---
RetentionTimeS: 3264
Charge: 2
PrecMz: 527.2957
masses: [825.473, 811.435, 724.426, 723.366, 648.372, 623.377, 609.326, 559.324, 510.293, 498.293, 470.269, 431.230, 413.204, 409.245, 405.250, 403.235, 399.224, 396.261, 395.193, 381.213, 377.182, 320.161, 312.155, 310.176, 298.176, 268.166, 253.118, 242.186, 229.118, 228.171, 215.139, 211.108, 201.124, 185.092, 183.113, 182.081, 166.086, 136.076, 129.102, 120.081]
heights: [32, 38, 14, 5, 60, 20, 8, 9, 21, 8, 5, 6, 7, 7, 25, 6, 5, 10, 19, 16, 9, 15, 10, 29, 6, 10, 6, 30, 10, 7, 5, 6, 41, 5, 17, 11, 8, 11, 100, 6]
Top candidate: EVTTLTVKY
ID confidence: 99%
Molecular formula: C48H80N10O16 | Calculated mass: 1052.5754 Da | Precursor error: +1.4 ppm | Cleavages seen: 7 of 8 | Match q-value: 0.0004 | Source protein: Protocadherin-12 (PCDH12, Q9NPG4) | Location: 26-34 | Organism: Homo sapiens | Precursor neutral mass: 1052.577 Da
Peak identities:
| m/z | ion |
|---|---|
| 136.076 | Imm-Y |
| 182.081 | y1+ |
| 201.124 | a2+ |
| 211.108 | b2-H2O+ |
| 229.118 | b2+ |
| 310.176 | y2+ |
| 312.155 | b3-H2O+ |
| 409.245 | y3+ |
| 413.204 | b4-H2O+ |
| 510.293 | y4+ |
| 623.377 | y5+ |
| 724.426 | y6+ |
| 825.473 | y7+ |
Likely also present: LKYPGIKSF [z=2] - y1+ 166.086, b2+ 242.186, y2+ 253.118, y3+ 381.213, b3+ 405.250, b5+ 559.324, y6+ 648.372, y7+ 811.435

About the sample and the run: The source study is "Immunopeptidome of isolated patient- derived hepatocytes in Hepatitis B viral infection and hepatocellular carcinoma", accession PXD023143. The sample material stems from Homo sapiens. Protease: none. Run on Orbitrap Fusion Lumos, fragmented with HCD.